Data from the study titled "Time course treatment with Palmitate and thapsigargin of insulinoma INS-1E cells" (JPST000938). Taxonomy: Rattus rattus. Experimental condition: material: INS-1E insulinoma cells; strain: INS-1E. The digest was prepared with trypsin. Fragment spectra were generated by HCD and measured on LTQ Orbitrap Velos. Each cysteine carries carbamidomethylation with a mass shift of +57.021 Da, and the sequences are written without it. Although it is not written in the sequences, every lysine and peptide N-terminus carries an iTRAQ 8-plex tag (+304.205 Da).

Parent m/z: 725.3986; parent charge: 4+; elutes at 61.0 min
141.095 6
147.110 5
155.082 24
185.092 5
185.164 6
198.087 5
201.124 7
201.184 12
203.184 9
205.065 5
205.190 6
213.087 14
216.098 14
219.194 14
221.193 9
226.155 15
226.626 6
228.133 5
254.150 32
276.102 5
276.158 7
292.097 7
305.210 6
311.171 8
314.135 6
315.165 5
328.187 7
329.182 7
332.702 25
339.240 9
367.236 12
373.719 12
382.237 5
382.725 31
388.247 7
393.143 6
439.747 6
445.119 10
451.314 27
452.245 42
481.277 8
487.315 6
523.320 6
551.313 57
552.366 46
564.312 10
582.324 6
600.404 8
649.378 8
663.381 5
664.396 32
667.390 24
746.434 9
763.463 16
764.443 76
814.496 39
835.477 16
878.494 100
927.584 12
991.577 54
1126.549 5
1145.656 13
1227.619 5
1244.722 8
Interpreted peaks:
m/z 451.314: y1 +K
m/z 552.366: y2 +T
m/z 667.390: y3 +D
m/z 764.443: y4 +P
m/z 382.725: y4++
m/z 835.477: y5 +A
m/z 1126.549: y8 +SGM[+15.9949]
m/z 1227.619: y9 +T
m/z 452.245: b1 +M[+15.9949]
m/z 551.313: b2 +V
m/z 664.396: b3 +L
m/z 763.463: b4 +V
m/z 878.494: b5 +D
m/z 991.577: b6 +L
m/z 1145.656: b8 +PG
m/z 1244.722: b9 +V
m/z 649.378: y3-H2O
m/z 746.434: y4-H2O
m/z 373.719: y4-H2O++
m/z 487.315: b2-CH4SO
m/z 600.404: b3-CH4SO
m/z 814.496: b5-CH4SO
m/z 927.584: b6-CH4SO
m/z 523.320: a2
m/z 155.082: internal-PG
m/z 185.092: internal-PD-CO
m/z 198.087: internal-NT-H2O
m/z 201.124: internal-TV
m/z 205.065: internal-GM[+15.9949]
m/z 213.087: internal-PD
m/z 216.098: internal-NT
m/z 228.133: internal-IN
m/z 254.150: internal-PGV
m/z 276.102: internal-GM[+15.9949]A
m/z 292.097: internal-SGM[+15.9949]
m/z 311.171: internal-INT-H2O
m/z 314.135: internal-PDT
m/z 315.165: internal-NTV
m/z 328.187: internal-LVD
m/z 329.182: internal-INT
m/z 367.236: internal-LPGV
m/z 393.143: internal-TSGM[+15.9949]
m/z 481.277: internal-PGVIN
m/z 582.324: internal-PGVINT
m/z 305.210: intact tag
Best candidate: M[+15.9949]VLVDLPGVINTVTSGM[+15.9949]APDTK
Confidence in the match: 99%
Chemical formula: C112[13C]14H216N30[15N]2O40S2
Cleavages seen: 15 of 21
Residues whose order the peaks leave open: P7-G8, I10-V13, S15-M17